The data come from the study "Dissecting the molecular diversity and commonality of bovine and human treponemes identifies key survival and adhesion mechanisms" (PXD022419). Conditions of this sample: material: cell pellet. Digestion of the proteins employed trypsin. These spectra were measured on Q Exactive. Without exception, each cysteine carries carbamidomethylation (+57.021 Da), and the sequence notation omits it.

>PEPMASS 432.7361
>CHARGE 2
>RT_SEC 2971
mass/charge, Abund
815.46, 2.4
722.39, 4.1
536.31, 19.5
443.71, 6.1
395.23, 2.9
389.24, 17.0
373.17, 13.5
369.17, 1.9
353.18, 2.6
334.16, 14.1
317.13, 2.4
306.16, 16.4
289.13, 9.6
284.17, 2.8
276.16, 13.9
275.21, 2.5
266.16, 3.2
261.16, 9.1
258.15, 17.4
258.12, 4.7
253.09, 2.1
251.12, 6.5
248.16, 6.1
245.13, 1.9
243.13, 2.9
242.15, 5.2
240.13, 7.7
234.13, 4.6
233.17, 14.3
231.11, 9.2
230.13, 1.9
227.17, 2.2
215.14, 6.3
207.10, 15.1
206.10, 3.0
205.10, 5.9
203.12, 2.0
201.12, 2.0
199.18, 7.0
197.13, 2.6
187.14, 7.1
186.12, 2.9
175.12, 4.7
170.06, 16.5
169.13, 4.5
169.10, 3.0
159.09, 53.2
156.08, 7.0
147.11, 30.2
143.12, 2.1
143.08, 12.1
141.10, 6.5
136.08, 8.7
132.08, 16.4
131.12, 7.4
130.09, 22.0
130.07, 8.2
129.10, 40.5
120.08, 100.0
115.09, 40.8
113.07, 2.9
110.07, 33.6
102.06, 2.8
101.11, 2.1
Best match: AAWFLEK (secure, 99%)
Chemical formula: C43H61N9O10 | Explained intensity: 63% | Bond coverage: 5 of 6 | Protein match: Ribokinase (rbsK, A0AA87TEX9) | Residues: 531-537 | Observed mass: 863.458 Da
Labelled peaks: K immonium 101.11 | E immonium 102.06 | a2 115.09 | F immonium 120.08 | y1-H2O 129.10 | y1-NH3 130.09 | b2 143.08 | y1 147.11 | W immonium 159.09 | internal LE-CO 215.14 | internal AW-CO 230.13 | internal FL-CO 233.17 | internal LE 243.13 | internal AW 258.12 | y2-H2O 258.15 | internal FL 261.16 | y2 276.16 | internal WF-CO 306.16 | internal WF 334.16 | y5-NH3(2+) 353.18 | y3 389.24 | y4 536.31 | y5 722.39